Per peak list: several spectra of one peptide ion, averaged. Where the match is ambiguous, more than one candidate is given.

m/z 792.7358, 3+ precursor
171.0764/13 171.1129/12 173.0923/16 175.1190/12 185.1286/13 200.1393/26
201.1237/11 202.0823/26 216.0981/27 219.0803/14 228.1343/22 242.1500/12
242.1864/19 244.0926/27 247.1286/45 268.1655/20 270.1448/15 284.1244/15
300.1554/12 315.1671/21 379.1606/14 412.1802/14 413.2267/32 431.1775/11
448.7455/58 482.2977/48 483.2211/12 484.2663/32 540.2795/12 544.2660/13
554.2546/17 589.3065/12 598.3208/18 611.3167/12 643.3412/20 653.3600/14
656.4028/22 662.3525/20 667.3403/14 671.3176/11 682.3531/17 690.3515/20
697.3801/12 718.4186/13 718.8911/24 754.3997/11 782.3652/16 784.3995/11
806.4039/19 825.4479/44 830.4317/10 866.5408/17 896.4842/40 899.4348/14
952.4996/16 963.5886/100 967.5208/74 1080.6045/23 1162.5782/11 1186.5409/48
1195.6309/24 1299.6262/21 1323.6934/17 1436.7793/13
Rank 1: ATLKPEGQAALDQLYSQLSN[+0.9840]LD (99%)
Explained intensity: 51% | Bonds covered: 9 of 21 | Protein match: Outer membrane protein A (ompA, P0A910) | Residues: 228-249 | Taxon: Escherichia coli
Fragment annotation:
mz,ion
173.0923,b2
185.1286,internal AL
201.1237,internal LS
216.0981,internal SQ
242.1500,internal QL
242.1864,internal LK
244.0926,internal DQ
247.1286,y2
268.1655,b3-18
284.1244,internal PEG
300.1554,internal ALD
379.1606,internal YSQ
412.1802,internal PEGQ
413.2267,b8(2+)
431.1775,y4-18
448.7455,b9(2+)
483.2211,internal PEGQA
484.2663,b10(2+)
544.2660,y5-18
554.2546,internal PEGQAA
598.3208,b12(2+)
662.3525,b13(2+)
718.8911,b14(2+)
825.4479,b8
896.4842,b9
967.5208,b10
1080.6045,b11
1195.6309,b12
1323.6934,b13
1436.7793,b14

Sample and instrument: Sample: Escherichia coli. The experiment used HCD for fragmentation.